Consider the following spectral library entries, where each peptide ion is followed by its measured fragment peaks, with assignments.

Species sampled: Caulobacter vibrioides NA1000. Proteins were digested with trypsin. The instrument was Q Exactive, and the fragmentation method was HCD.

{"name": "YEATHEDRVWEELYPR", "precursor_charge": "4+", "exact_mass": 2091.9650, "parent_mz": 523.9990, "ms2": [[147.044, 259], [157.134, 174], [159.092, 162, "immonium W"], [173.092, 139], [173.128, 195], [175.119, 462, "y1"], [183.149, 125], [185.128, 158], [246.156, 343], [255.145, 214, "y2-NH3"], [265.118, 496, "a2"], [272.172, 553, "y2"], [280.165, 130], [293.113, 226, "b2"], [351.193, 147], [374.670, 165], [423.179, 149], [433.757, 138], [435.234, 490, "y3"], [446.235, 810], [469.277, 200], [484.262, 129], [543.598, 843, "y12+++"], [548.319, 342, "y4"], [555.299, 285], [559.320, 599], [577.274, 265, "y13+++"], [577.617, 361], [600.959, 296, "y14+++"], [601.294, 459, "y14+++ M+1"], [618.278, 117], [624.322, 177, "y9++"], [627.273, 158], [630.360, 632], [631.969, 122], [637.969, 815], [643.972, 264, "y15+++"], [644.643, 271], [654.357, 218], [677.359, 322, "y5"], [681.845, 411, "y10++"], [683.900, 263], [684.391, 152], [686.334, 152], [701.394, 597], [708.812, 191, "b11++"], [725.433, 224], [727.409, 129], [746.364, 722, "y11++"], [753.425, 999], [755.418, 231], [773.328, 202, "b12++"], [773.833, 232, "b12++ M+1"], [791.480, 190], [806.400, 264, "y6"], [814.893, 381, "y12++"], [815.388, 450, "y12++ M+1"], [828.397, 141], [865.414, 171, "y13++"], [866.519, 327], [869.454, 166], [937.550, 146], [992.488, 119, "y7"], [1008.589, 259]]}
Est. probability: 99%